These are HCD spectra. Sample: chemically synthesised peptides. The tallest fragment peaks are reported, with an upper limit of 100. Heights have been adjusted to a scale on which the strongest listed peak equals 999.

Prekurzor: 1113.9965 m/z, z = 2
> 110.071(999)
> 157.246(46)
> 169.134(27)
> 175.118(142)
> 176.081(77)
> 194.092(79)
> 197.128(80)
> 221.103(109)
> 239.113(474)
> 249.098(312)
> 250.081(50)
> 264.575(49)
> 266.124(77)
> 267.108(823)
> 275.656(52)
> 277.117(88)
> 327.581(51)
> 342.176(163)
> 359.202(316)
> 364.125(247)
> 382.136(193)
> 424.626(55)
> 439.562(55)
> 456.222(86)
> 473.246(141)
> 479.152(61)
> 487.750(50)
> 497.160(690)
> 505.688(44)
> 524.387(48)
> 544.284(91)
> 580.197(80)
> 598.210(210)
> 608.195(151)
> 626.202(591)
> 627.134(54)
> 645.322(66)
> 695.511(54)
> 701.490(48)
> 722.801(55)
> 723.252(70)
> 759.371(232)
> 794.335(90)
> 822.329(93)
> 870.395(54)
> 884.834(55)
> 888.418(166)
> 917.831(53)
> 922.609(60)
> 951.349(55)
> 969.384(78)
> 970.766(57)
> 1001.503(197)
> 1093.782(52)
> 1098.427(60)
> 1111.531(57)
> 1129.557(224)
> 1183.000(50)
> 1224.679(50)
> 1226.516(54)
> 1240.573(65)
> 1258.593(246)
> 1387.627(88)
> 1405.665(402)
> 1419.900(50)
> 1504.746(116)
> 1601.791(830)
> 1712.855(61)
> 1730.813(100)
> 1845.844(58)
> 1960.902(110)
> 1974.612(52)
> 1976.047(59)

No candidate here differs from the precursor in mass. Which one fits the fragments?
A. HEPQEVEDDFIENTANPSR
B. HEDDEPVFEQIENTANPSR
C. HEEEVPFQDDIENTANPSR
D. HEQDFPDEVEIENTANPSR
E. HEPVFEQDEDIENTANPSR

B
The b and y ions that match come to 11 for A, 25 for B, 11 for C, 11 for D and 11 for E.

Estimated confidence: 0.99
Annotated peaks:
175.118 y1
359.202 y3
473.246 y4
544.284 y5
645.322 y6
759.371 y7
888.418 y8
1001.503 y9
1129.557 y10
1258.593 y11
1405.665 y12
1504.746 y13
1601.791 y14
1730.813 y15
1845.844 y16
1960.902 y17
267.108 b2
382.136 b3
497.160 b4
626.202 b5
723.252 b6
822.329 b7
969.384 b8
1098.427 b9
1226.516 b10
342.176 y3-NH3
456.222 y4-NH3
870.395 y8-H2O
1111.531 y10-H2O
1240.573 y11-H2O
1712.855 y15-H2O
249.098 b2-H2O
364.125 b3-H2O
479.152 b4-H2O
608.195 b5-H2O
239.113 a2
598.210 a5
169.134 internal PV-CO
197.128 internal PV
277.117 internal FE
110.071 imm(H)